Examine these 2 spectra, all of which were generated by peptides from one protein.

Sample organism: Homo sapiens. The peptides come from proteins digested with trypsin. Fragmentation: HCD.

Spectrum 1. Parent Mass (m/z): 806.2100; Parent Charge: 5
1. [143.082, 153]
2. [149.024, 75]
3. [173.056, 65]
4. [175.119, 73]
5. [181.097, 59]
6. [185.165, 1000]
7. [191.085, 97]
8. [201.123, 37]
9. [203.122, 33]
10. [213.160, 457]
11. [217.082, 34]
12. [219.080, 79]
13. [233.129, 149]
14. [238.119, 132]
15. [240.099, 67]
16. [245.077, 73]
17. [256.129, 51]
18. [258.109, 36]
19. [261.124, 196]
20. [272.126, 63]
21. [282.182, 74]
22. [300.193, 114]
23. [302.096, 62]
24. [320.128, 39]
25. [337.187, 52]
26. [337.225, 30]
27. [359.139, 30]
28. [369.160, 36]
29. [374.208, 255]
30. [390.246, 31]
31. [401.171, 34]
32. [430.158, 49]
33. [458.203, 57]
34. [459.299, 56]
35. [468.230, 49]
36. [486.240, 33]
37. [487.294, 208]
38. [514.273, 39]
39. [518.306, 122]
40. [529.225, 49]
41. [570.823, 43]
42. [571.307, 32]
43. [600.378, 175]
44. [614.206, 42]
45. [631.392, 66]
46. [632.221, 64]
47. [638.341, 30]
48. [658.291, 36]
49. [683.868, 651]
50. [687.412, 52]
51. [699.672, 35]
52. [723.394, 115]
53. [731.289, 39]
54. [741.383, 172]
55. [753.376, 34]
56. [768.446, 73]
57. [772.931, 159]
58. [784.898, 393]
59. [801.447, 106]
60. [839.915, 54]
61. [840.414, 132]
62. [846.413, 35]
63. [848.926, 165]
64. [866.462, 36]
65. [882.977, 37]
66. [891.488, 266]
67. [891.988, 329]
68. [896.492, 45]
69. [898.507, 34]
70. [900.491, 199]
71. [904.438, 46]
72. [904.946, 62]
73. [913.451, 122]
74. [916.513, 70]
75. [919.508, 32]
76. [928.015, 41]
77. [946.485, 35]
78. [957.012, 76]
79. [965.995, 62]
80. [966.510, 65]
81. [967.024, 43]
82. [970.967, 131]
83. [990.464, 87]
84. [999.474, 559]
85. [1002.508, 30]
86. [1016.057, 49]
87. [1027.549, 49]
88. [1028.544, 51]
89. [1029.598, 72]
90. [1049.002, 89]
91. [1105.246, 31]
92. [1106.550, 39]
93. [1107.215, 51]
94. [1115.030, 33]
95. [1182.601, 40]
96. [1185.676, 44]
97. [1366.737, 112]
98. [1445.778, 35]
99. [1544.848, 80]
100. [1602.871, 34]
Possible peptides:
1. PYLLISTQIRMEVGPTMVGDEQSDPELMQHLGASKR (prob. 99%)
Fragment assignments: 683.868: y12++, 999.474: y18++, 784.898: y14++, 891.988: b16-NH3++, 891.488: b16-H2O++, 374.208: b3, 487.294: b4, 900.491: b16++, 261.124: b2, 600.378: b5, 741.383: y13++, 848.926: y15++, 772.931: b13++, 233.129: a2, 840.414: y15-NH3++, 238.119: internal-GPT-H2O, 970.967: y17++, 518.306: y5, 913.451: y16++, 723.394: b12++, 1366.737: y12, 801.447: b14++, 1049.002: y19++, 990.464: y18-H2O++, 1544.848: b13, 957.012: b17-H2O++, 768.446: y7, 175.119: y1, 245.077: internal-DE, 1029.598: b9, 916.513: b8, 240.099: internal-EQ-H2O, 631.392: y6, 173.056: internal-GD, 272.126: internal-VGD, 965.995: b17++, 904.946: y16-NH3++, 459.299: a4, 839.915: y15-H2O++, 687.412: b6, 256.129: internal-GPT, 1028.544: y9 13C, 430.158: internal-GDEQ, 1027.549: y9, 904.438: y25+++, 896.492: y8, 570.823: y10++, 514.273: y9++, 201.123: internal-IS, 258.109: internal-EQ, 699.672: y19+++, 1445.778: b12, 217.082: internal-DE-CO, 898.507: b8-H2O, 486.240: internal-PTMVG, 390.246: y3

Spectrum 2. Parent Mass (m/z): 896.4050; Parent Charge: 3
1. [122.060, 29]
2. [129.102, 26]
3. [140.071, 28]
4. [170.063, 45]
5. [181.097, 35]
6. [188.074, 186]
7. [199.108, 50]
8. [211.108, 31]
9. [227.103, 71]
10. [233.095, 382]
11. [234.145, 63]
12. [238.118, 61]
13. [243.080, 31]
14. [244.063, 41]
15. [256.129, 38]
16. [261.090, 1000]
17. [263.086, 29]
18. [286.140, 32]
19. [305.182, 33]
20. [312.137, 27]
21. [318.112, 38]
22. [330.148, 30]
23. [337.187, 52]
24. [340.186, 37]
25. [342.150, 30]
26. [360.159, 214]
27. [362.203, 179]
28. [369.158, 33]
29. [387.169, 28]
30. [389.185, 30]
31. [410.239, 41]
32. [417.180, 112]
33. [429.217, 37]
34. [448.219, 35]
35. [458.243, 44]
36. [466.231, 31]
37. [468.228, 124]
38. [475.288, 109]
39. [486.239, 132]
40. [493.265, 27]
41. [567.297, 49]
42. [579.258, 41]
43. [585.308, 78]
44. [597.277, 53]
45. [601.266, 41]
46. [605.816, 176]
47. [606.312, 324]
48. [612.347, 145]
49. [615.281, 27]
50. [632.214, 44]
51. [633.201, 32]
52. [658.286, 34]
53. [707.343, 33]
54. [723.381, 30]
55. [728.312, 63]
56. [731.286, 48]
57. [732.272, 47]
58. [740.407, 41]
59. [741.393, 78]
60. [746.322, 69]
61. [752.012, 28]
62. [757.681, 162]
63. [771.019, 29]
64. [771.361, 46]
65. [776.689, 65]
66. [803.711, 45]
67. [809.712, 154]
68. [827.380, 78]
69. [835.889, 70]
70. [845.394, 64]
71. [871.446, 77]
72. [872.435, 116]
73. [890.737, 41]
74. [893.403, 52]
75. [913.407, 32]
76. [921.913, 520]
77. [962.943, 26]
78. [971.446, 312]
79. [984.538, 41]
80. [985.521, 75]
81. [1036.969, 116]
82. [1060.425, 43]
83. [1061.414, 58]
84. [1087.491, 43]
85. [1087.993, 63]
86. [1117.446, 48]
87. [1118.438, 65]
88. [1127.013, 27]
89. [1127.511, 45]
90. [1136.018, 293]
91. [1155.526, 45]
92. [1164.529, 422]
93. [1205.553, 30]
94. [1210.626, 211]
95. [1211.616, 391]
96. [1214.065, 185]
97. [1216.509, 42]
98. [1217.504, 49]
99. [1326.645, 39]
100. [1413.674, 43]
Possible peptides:
1. MEVGPTMVGDEQSDPELMQ[Deamidated]HLGASK (prob. 99%)
Fragment assignments: 261.090: b2, 921.913: y17++, 1164.529: y22++, 1211.616: y11, 233.095: a2, 606.312: y11++, 971.446: y18++, 1136.018: y21++, 360.159: b3, 1214.065: y23++, 362.203: y4, 809.712: y23+++, 612.347: y6, 486.239: internal-PTMVG, 872.435: y8, 1036.969: y19++, 417.180: b4, 475.288: y5, 741.393: y7, 827.380: b8-H2O, 985.521: y9, 227.103: internal-PE, 835.889: y15++, 746.322: b7, 776.689: y22+++, 845.394: b8, 1087.993: y20++ 13C, 234.145: y2, 728.312: b7-H2O, 238.118: internal-GPT-H2O, 597.277: b6-H2O, 893.403: y16++, 199.108: internal-PT, 771.361: y14++, 1127.511: y21-NH3++, 1155.526: y22-H2O++, 1087.491: y20++, 1413.674: y13, 601.266: internal-PTMVGD, 890.737: p-NH3+++, 1326.645: y12, 256.129: internal-GPT, 340.186: internal-PEL, 429.217: internal-PTMV, 181.097: internal-PT-H2O, 305.182: y3, 707.343: y13++, 913.407: y17-NH3++, 286.140: internal-EVG, 243.080: b2-H2O, 1205.553: y23-NH3++, 342.150: b3-H2O, 723.381: y7-H2O, 389.185: a4, 330.148: internal-PTM, 387.169: internal-GPTM, 615.281: b6, 312.137: internal-PTM-H2O, 493.265: y9++, 1127.013: y21-H2O++, 129.102: y1-H2O, 962.943: y18-NH3++

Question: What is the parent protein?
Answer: GTP cyclohydrolase 1 feedback regulatory protein (GCHFR, P30047).

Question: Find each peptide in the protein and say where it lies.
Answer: PYLLISTQIRMEVGPTMVGDEQSDPELMQHLGASKR (2-37), MEVGPTMVGDEQSDPELMQHLGASK (12-36).

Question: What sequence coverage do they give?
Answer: Together they cover 36 out of 84 residues (43%).